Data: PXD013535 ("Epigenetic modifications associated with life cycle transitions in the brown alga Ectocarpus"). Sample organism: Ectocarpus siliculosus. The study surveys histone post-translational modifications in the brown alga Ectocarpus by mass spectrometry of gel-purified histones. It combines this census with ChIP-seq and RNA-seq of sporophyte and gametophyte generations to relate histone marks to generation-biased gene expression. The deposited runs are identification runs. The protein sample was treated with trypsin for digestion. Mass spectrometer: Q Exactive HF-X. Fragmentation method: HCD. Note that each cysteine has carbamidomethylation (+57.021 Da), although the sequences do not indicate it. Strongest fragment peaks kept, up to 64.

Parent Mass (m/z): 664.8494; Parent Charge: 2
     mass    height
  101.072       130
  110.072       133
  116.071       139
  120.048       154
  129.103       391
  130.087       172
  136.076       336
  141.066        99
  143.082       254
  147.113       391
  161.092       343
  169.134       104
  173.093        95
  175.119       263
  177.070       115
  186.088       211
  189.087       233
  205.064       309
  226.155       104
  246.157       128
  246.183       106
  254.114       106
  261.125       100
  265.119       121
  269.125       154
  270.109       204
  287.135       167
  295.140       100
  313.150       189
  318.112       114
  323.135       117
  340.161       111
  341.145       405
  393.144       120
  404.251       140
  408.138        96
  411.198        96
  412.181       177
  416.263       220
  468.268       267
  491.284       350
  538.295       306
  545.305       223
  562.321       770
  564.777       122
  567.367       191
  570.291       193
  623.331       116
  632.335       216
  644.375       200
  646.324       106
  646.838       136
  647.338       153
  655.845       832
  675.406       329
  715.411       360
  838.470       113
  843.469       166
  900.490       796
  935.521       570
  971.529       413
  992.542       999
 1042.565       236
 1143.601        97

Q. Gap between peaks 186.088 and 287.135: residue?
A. For a gap of 101.047, the match is threonine (T), with residue mass 101.048.

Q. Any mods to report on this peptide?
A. No, none.

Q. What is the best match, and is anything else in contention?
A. {"QGTAAGQAVEGIAR": "very strong"}

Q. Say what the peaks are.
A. 101.072 a1; 175.119 y1; 186.088 b2; 246.157 y2; 269.125 b3-H2O; 270.109 b3-NH3; 287.135 b3; 340.161 b4-H2O; 341.145 b4-NH3; 411.198 b5-H2O; 412.181 b5-NH3; 416.263 y4; 545.305 y5; 644.375 y6; 655.845 parent-H2O^2+; 715.411 y7; 843.469 y8; 900.490 y9; 971.529 y10; 1042.565 y11

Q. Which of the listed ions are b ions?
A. b2 and b3.

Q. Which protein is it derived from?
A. ATP synthase F0 sector subunit C (atpH, D1J793), residues 28 to 41.

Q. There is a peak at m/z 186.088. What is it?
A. The ion observed at m/z 186.088 is b2. It represents the first 2 residues (QG), charge 1+.

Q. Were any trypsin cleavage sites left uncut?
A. Count: 0.